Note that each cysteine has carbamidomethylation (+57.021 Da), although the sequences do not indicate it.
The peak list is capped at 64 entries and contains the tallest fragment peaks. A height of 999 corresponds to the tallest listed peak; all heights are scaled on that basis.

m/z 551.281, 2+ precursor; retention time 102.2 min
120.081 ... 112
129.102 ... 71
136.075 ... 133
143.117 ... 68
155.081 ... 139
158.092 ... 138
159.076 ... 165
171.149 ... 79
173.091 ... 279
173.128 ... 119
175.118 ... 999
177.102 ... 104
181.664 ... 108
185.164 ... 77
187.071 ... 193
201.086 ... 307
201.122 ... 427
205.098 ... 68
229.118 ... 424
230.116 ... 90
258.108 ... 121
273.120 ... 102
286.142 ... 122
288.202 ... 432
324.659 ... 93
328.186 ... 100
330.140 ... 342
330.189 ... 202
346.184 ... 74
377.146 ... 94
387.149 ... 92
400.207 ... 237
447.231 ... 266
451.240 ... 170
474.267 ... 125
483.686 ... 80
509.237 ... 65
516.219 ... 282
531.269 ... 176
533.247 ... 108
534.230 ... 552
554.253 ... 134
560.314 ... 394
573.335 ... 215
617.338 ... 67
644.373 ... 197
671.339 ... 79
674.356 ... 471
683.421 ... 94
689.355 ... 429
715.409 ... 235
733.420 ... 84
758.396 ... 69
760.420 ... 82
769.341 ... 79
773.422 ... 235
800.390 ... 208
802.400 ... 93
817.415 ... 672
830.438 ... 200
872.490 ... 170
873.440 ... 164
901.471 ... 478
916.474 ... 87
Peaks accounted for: 158.092 y1-NH3 | 173.091 a2 | 175.118 y1 | 201.086 b2 | 258.108 int ADA | 286.142 int VAD | 288.202 y2 | 387.149 b4 | 451.240 y9++ | 474.267 y4 | 573.335 y5 | 644.373 y6 | 715.409 y7 | 830.438 y8 | 901.471 y9
Peptide matches:
* AEADAAVADIR, probability 99%
Calculated mass: 1100.5462 Da
Organism: Mycobacterium tuberculosis
Order taken from the database: A1-E2, A8-D9

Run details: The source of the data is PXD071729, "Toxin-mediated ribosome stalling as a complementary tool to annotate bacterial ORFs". The material is from Mycobacterium tuberculosis H37Rv. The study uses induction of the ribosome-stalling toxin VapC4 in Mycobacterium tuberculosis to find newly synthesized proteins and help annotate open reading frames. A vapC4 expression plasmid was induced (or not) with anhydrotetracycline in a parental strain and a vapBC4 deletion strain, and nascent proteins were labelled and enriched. Proteins were proteolysed with trypsin. MS used: Orbitrap Eclipse.